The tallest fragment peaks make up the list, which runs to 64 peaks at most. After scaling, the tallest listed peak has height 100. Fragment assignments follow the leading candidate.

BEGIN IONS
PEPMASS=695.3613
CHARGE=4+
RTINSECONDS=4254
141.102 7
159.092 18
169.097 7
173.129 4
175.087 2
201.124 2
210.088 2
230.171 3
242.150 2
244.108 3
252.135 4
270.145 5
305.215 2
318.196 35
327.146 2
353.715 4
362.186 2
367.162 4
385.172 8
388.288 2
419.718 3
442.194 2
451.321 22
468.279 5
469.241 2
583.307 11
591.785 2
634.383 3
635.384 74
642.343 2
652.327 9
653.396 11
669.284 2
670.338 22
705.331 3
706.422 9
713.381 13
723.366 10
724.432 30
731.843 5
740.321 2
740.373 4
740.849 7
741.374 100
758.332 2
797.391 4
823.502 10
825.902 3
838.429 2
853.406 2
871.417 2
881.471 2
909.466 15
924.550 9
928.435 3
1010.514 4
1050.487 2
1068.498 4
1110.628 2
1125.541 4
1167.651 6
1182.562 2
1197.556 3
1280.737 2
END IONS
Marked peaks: y1 at 451.321, y2 at 653.396, y3 at 724.432, y4 at 823.502, y5 at 924.550, y6 at 1110.628, y7 at 1167.651, y8 at 1280.737, b1 at 468.279, b2 at 583.307, b3 at 670.338, b4 at 741.374, b5 at 838.429, b6 at 909.466, b7 at 1010.514, b8 at 1125.541, b9 at 1182.562, y2-H2O at 635.384, y3-H2O at 706.422, b3-H2O at 652.327, b4-H2O at 723.366, a3 at 642.343, a4 at 713.381, a6 at 881.471, int AP-CO at 141.102, int AP at 169.097, int TV-CO at 173.129, int TV at 201.124, int ALG at 242.150, int GW at 244.108, int PAT-H2O at 252.135, int PAT at 270.145, int PATD at 385.172, int PATDG at 442.194, Imm-W at 159.092, whole tag at 305.215
Candidates, best first:
1. [+304.2071]-YDSAPATDGSGTALGWTVAW[+15.9949]K[+304.2071] (very likely)
Formula: C113[13C]14H190N26[15N]4O39; Theoretical neutral mass: 2777.4158 Da; Precursor mass error: +0.1 ppm; Share of listed intensity explained: 79%; Source protein: Streptavidin (P22629); Protein's organism: Streptomyces avidinii; Residues whose order the peaks leave open: S10-A13

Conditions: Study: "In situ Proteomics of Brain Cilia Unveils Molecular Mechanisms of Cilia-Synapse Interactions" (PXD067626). The material is from Mus musculus. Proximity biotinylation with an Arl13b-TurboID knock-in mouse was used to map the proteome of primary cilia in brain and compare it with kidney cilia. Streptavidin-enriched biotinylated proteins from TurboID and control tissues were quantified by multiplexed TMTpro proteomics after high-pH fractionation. Sample details: extract: streptavidin-enriched biotinylated proteins; fraction: fraction 8. Protein digestion was performed with trypsin. MS/MS fragmentation: HCD.